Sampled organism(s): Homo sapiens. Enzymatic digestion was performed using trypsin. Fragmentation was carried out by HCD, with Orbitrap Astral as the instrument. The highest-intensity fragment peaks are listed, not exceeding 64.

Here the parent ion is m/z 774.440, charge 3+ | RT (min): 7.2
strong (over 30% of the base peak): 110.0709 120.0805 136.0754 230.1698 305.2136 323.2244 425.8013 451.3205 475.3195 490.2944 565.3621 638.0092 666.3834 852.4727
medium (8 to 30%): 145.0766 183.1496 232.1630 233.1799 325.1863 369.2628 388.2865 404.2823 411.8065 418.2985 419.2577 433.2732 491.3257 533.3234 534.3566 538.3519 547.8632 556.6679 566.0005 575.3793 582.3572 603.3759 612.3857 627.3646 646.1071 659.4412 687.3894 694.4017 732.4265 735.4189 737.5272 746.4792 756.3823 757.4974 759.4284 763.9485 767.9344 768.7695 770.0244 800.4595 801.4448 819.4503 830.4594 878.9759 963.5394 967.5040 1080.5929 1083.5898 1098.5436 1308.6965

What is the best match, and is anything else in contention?
- (tmtpro)-K(tmtpro)LMIEMDGTENK(tmtpro), very strong

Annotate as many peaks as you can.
{"451.3205": "y1 +K(tmtpro)", "565.3621": "y2 +N", "694.4017": "y3 +E", "852.4727": "y5 +GT", "967.5040": "y6 +D", "1098.5436": "y7 +M", "737.5272": "b1 +(tmtpro)-K(tmtpro)", "369.2628": "b1²⁺", "425.8013": "b2²⁺ +L", "491.3257": "b3²⁺ +M", "547.8632": "b4²⁺ +I", "612.3857": "b5²⁺ +E", "735.4189": "b7²⁺ +MD", "878.9759": "b10²⁺ +GTE", "603.3759": "b5-H2O²⁺", "768.7695": "p-NH3³⁺", "305.2136": "tag ion"}

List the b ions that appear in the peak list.
b1, b2, b3, b4, b5, b7 and b10.

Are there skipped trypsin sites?
1 missed, following K1.

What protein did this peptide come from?
Alpha-enolase (ENO1, P06733), residues 92 to 103.

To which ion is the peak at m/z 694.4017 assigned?
That peak, m/z 694.4017, is y3: the last 3 residues (ENK), charge 1+.